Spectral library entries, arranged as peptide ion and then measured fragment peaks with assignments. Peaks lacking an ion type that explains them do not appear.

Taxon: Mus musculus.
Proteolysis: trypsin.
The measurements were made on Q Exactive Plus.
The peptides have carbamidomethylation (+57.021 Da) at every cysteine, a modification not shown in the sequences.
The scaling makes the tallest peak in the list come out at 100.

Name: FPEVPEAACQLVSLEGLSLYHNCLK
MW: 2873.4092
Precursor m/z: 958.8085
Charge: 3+
n	mz	Relative	assignment
1	199.107	16	int(PE-CO)
2	201.123	47	int(SL)
3	217.134	29	a2
4	227.102	69	int(PE)
5	229.117	11	int(EV)
6	242.149	28	int(QL)
7	243.133	15	int(LE)
8	245.129	51	b2
9	258.146	16	int(GLS)
10	289.095	14	int(CQ)
11	298.140	12	int(PEA)
12	326.170	55	int(PEV)
13	369.175	12	int(PEAA)
14	371.229	13	int(GLSL)
15	374.171	100	b3
16	445.244	46	a4
17	473.237	42	b4
18	534.269	28	y4
19	602.812	15	y10^2+
20	671.331	65	y5
21	770.367	49	b7
22	834.387	35	y6
23	841.414	43	b8
24	947.473	30	y7
25	1017.487	12	y8-NH3
26	1034.512	43	y8
27	1129.498	41	b10
28	1201.602	75	y21^2+
29	1204.618	81	y10
30	1315.668	12	y23^2+
31	1333.650	43	y11
32	1446.749	25	y12
33	1533.772	89	y13
34	1632.812	50	y14
Confidence in the match: high, 95%

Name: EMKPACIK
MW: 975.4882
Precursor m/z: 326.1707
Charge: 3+
n	mz	Relative	assignment
1	70.066	67	immonium P
2	74.060	5	y1^2+
3	84.045	25	immonium E-H2O
4	84.081	60	immonium K-NH3
5	86.097	58	immonium L/I
6	102.055	7	a1
7	104.053	5	immonium M
8	129.102	100	y1-H2O
9	130.086	22	y1-NH3
10	133.043	13	immonium C(cam)
11	147.112	29	y1
12	242.184	2	y2-H2O
13	260.197	11	y2
14	294.662	6	y5^2+
15	329.126	6	int(PAC)
16	350.195	4	y6-NH3^2+
17	358.708	5	y6^2+
18	371.172	5	b3-H2O
19	403.199	4	y3-NH3
20	420.226	20	y3
21	468.226	21	b4-H2O
22	491.263	13	y4
23	539.262	7	b5-H2O
24	588.316	17	y5
Confidence in the match: very high, 99%

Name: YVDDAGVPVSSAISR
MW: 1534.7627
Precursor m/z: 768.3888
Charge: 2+
n	mz	Relative	assignment
1	129.065	2	int(AG)
2	136.075	43	immonium Y
3	175.119	17	y1
4	185.128	3	int(AI)
5	201.124	2	int(IS)
6	235.143	23	a2
7	244.092	3	int(DAG)
8	263.138	3	b2
9	302.096	3	int(DDA)
10	359.117	4	int(DDAG)
11	442.230	2	int(PVSSA)
12	493.194	3	b4
13	603.321	8	y6-NH3
14	620.334	3	y6
15	621.253	4	b6
16	701.385	2	y7-H2O
17	799.429	3	y8-NH3
18	816.453	100	y8
19	915.509	3	y9
20	972.543	21	y10
21	1043.571	7	y11
22	1158.615	3	y12
23	1273.620	15	y13
Confidence in the match: very high, 99%

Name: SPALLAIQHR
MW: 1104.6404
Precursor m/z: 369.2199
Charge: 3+
n	mz	Relative	assignment
1	84.045	7	immonium Q-NH3
2	86.097	100	immonium L/I
3	101.071	8	immonium Q
4	110.071	6	immonium H
5	141.102	9	int(PA-CO)
6	156.592	1	y2^2+
7	157.097	24	a2
8	157.109	1	y1-H2O
9	157.133	26	int(AL-CO)
10	158.092	1	y1-NH3
11	169.097	16	int(PA)
12	175.119	21	y1
13	185.092	14	b2
14	185.128	18	int(AL)
15	199.180	9	int(LL-CO)
16	212.108	4	y3-NH3^2+
17	227.174	5	int(LL)
18	238.118	2	b3-H2O
19	256.129	8	b3
20	277.165	4	y4^2+
21	282.180	11	int(PAL)
22	294.166	2	y2-H2O
23	295.150	1	y2-NH3
24	298.211	7	int(ALL)
25	312.176	20	y2
26	340.209	9	y9^3+
27	395.266	4	int(PALL)
28	423.210	9	y3-NH3
29	425.766	2	y7^2+
30	440.235	37	y3
31	461.283	4	y8^2+
32	466.300	10	int(PALLA)
33	482.292	2	b5
34	535.319	1	b6-H2O
35	536.297	1	y4-NH3
36	553.320	22	y4
37	607.328	2	y5-NH3
38	624.356	42	y5
39	737.439	20	y6
40	850.526	2	y7
Confidence in the match: very high, 99%